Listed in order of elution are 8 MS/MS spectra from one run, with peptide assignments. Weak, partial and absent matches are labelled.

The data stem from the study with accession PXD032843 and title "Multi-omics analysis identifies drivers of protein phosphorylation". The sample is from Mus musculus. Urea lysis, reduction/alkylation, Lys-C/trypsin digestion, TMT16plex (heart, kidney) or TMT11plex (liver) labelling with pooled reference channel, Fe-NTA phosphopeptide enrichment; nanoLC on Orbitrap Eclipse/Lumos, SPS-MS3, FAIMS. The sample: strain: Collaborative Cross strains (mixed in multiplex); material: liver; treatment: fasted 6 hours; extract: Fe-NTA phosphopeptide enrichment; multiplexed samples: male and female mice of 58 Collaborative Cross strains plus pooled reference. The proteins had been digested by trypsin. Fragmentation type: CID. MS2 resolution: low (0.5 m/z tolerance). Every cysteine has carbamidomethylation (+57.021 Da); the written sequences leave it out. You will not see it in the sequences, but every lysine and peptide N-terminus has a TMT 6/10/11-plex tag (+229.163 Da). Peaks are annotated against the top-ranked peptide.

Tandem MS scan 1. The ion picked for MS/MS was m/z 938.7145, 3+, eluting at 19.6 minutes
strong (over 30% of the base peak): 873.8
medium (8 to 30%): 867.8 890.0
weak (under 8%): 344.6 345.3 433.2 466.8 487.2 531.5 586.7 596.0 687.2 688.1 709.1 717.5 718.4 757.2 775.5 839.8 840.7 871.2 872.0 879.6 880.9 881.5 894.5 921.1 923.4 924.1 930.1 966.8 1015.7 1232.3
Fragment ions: 596.0: y8 2+; 775.5: y11 2+ +DED; 923.4: y13 2+ +S[Phospho]E
Peptide matches:
- QEAES[Phospho]DS[Phospho]EDEDEEEDVGKR, fairly high
Mods: phosphorylation on S5 and phosphorylation on S7; Bonds covered: 3 of 18; Protein match: Isoform 2 of Protein MAK16 homolog (Mak16, Q8BGS0-2); Residues the ladder does not order: Q1-D6, S7-E8, D9-D11, E12-R19

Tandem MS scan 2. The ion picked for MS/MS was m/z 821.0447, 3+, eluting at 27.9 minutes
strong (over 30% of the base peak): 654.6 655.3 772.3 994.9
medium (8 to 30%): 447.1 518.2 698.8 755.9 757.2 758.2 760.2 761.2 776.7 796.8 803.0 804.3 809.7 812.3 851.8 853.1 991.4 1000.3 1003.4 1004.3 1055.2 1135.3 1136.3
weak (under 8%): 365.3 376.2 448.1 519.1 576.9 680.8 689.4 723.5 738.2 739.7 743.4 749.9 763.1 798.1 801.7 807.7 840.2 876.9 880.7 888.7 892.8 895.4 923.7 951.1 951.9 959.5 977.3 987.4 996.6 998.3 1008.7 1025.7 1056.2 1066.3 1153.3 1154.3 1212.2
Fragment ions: 447.1: y4; 518.2: y5 +A; 757.2: y8 +PAA; 1000.3: y10 +NE; 654.6: y14 2+; 738.2: y15 2+ +S[Phospho]; 803.0: y16 2+ +E; 851.8: y17 2+ +P; 760.2: b6; 1153.3: b9 +PES[Phospho]; 853.1: b15 2+; 689.4: y15-H3PO4 2+; 448.1: y4 iso1; 761.2: b6 iso1
Peptide matches:
- ASVASDPES[Phospho]PPGGNEPAAASGQR, fairly high
Mods: phosphorylation on S9; Bonds covered: 8 of 22; Protein match: mRNA cap guanine-N(7) methyltransferase (Rnmt, Q9D0L8); Residues the ladder does not order: A1-D6, P10-G13, N14-E15, P16-A18, S20-R23

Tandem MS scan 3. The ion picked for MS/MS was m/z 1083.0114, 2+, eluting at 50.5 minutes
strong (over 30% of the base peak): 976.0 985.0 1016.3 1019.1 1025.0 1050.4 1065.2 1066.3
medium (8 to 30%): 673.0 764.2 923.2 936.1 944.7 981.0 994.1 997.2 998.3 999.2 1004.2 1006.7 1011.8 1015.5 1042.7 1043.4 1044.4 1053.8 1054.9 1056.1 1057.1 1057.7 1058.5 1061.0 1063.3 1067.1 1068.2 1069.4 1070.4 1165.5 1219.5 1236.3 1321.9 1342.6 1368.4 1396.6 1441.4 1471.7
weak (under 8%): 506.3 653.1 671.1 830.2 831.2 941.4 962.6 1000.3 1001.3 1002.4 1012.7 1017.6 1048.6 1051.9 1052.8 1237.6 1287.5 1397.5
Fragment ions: 923.2: y6; 994.1: y7 +A; 1396.6: y11; 985.0: b7; 671.1: b5-H3PO4; 1397.5: y11 iso1
Peptide matches:
- GIS[Phospho]SDSESVASCNSVK, very low
- GISS[Phospho]DSESVASCNSVK, very low
The site of the modification is ambiguous.

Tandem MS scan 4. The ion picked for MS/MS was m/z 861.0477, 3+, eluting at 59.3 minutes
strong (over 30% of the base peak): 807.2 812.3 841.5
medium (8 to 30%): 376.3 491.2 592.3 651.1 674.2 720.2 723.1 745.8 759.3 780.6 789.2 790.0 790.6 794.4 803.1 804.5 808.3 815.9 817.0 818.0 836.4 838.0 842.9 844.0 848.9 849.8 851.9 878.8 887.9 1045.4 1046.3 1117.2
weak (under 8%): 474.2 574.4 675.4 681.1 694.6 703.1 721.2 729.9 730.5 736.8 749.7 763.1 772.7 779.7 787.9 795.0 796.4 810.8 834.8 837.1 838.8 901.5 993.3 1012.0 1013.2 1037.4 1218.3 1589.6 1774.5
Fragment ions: 376.3: y1 +K; 491.2: y2 +D; 592.3: y3 +T; 720.2: y4 +Q; 807.2: y5 +S; 993.3: y7 +SV; 674.2: b4; 730.5: b11 2+; 795.0: b12 2+ +E; 838.0: b13 2+ +S; 1774.5: b14 +V; 887.9: b14 2+; 804.5: y13-H3PO4 2+; 681.1: b11-H3PO4 2+; 745.8: b12-H3PO4 2+; 878.8: b14-H2O 2+; 789.2: b13-H3PO4 2+ or y5-H2O; 808.3: y5 iso1
Peptide matches:
- MLAESDDS[Phospho]GDEESVSQTDK, low
- MLAES[Phospho]DDSGDEESVSQTDK, low
The site of the modification is ambiguous.
Protein match: Oxysterol-binding protein 1 (Osbp, Q3B7Z2)

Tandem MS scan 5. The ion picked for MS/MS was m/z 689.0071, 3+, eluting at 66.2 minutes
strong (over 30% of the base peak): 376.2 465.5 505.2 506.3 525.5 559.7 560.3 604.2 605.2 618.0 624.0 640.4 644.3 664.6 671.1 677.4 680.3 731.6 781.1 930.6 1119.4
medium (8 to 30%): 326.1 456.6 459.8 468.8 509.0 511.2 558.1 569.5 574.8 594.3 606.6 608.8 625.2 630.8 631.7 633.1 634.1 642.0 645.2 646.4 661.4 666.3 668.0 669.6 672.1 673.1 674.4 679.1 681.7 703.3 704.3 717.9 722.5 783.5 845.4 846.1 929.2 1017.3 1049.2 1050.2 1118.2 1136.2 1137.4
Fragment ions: 376.2: y1 +K; 505.2: y2 +E; 604.2: y3 +V; 703.3: y4 +V; 465.5: y6 2+ +PE; 509.0: y7 2+ +S; 640.4: b3 +RSS[Phospho]; 468.8: b5 2+ +S[Phospho]E; 525.5: b6 2+ +L; 1136.2: b7 +S; 681.7: b9 2+ +PE; 781.1: b11 2+ +VV; 845.4: b12 2+ +E; 664.6: y10-H3PO4 2+; 722.5: b10-H2O 2+; 731.6: b10 2+ or b11-H3PO4 2+; 605.2: y3 iso1
Peptide matches:
- RSS[Phospho]S[Phospho]ELSPEVVEK, very low
- RSSS[Phospho]ELS[Phospho]PEVVEK, very low
- RS[Phospho]SS[Phospho]ELSPEVVEK, very low
- RS[Phospho]S[Phospho]SELSPEVVEK, very low
The site of the modification is ambiguous.

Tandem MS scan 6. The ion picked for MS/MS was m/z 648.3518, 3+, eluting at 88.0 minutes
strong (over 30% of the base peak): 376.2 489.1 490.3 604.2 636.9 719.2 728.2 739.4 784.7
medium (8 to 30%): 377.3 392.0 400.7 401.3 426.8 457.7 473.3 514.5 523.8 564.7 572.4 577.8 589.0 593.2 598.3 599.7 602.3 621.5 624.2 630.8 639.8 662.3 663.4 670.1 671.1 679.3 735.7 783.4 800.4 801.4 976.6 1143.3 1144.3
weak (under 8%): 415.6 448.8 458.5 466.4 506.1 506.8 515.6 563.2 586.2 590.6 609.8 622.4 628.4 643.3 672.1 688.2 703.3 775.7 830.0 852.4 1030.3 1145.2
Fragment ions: 376.2: y1 +K; 489.1: y2 +I; 602.3: y3 +L; 703.3: y4 +T; 800.4: y5 +P; 400.7: y5 2+; 457.7: y6 2+ +N; 1143.3: b7; 572.4: b7 2+; 671.1: b9 2+ +PT; 728.2: b10 2+ +L; 784.7: b11 2+ +I; 783.4: y5-NH3; 448.8: y6-H2O 2+; 466.4: b6-H3PO4 2+; 506.1: b6-H2O 2+; 563.2: b7-H2O 2+; 662.3: b9-H2O 2+; 586.2: a3; 377.3: y1 iso1
Peptide matches:
- QQQS[Phospho]FTNPTLIK, fairly high
Mods: phosphorylation on S4; Bonds covered: 6 of 11; Protein match: Peroxisomal membrane protein PEX13 (Pex13, Q9D0K1); Residues the ladder does not order: Q1-T6

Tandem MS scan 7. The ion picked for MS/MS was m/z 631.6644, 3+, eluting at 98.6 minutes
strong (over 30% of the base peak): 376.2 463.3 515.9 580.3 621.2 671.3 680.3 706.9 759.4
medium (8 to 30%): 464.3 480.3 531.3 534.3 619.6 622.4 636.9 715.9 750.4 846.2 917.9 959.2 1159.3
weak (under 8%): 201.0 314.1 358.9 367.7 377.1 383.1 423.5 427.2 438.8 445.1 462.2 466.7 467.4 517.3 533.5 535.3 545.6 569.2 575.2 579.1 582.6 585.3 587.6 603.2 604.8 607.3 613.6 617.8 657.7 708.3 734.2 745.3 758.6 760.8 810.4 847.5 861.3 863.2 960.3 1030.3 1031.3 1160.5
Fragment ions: 376.2: y1 +K; 463.3: y2 +S; 534.3: y3 +A; 621.2: y4 +S; 734.2: y5 +I; 846.2: b6; 959.2: b7 +L; 480.3: b7 2+; 1030.3: b8 +A; 515.9: b8 2+; 1159.3: b9 +E; 580.3: b9 2+; 636.9: b10 2+ +I; 680.3: b11 2+ +S; 715.9: b12 2+ +A; 759.4: b13 2+ +S; 603.2: y4-H2O; 861.3: b7-H3PO4; 466.7: b8-H3PO4 2+; 531.3: b9-H3PO4 2+; 587.6: b10-H3PO4 2+; 671.3: b11-H2O 2+; 706.9: b12-H2O 2+; 750.4: b13-H2O 2+; 377.1: y1 iso1; 464.3: y2 iso1; 535.3: y3 iso1; 622.4: y4 iso1; 960.3: b7 iso1; 1031.3: b8 iso1; 1160.5: b9 iso1
Peptide matches:
- TGS[Phospho]YGALAEISASK, medium
- TGSY[Phospho]GALAEISASK, very low
- T[Phospho]GSYGALAEISASK, very low
The site of the modification is ambiguous.
Protein match: Protein phosphatase 1 regulatory subunit 12A (Ppp1r12a, Q9DBR7)

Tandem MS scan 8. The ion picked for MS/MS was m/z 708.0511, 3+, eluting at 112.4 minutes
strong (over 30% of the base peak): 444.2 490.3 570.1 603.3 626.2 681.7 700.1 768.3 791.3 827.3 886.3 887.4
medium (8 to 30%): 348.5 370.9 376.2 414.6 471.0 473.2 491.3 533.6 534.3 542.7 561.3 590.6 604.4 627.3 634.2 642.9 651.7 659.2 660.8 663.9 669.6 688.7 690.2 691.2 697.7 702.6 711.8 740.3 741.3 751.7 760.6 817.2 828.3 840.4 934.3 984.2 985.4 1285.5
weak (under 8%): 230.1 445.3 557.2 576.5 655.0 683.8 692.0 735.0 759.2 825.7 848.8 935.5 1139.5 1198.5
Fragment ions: 376.2: y1 +K; 490.3: y2 +N; 603.3: y3 +I; 740.3: y4 +H; 370.9: y4 2+; 827.3: y5 +S; 471.0: y6 2+ +I; 570.1: y8 2+ +PT; 651.7: y9 2+ +Y; 700.1: y10 2+ +P; 840.4: y12 2+ +LS[Phospho]; 444.2: b2 +VD; 557.2: b3 +L; 984.2: b6 +S[Phospho]PY; 760.6: b11 2+; 817.2: b12 2+ +I; 473.2: y2-NH3; 848.8: y13-H3PO4 2+; 626.2: b4-H3PO4; 886.3: b6-H3PO4; 542.7: b8-H3PO4 2+; 711.8: b11-H3PO4 2+; 768.3: b12-H3PO4 2+; 642.9: b10-H3PO4 2+ or y9-NH3 2+; 445.3: b2 iso1; 491.3: y2 iso1; 604.4: y3 iso1; 627.3: b4-H3PO4 iso1; 741.3: y4 iso1; 828.3: y5 iso1; 985.4: b6 iso1
Peptide matches:
- VDLS[Phospho]PYPTISHINK, high
Mods: phosphorylation on S4; Bonds covered: 11 of 13; Protein match: Maleylacetoacetate isomerase (Gstz1, Q9WVL0); Residues the ladder does not order: V1-D2, P7-T8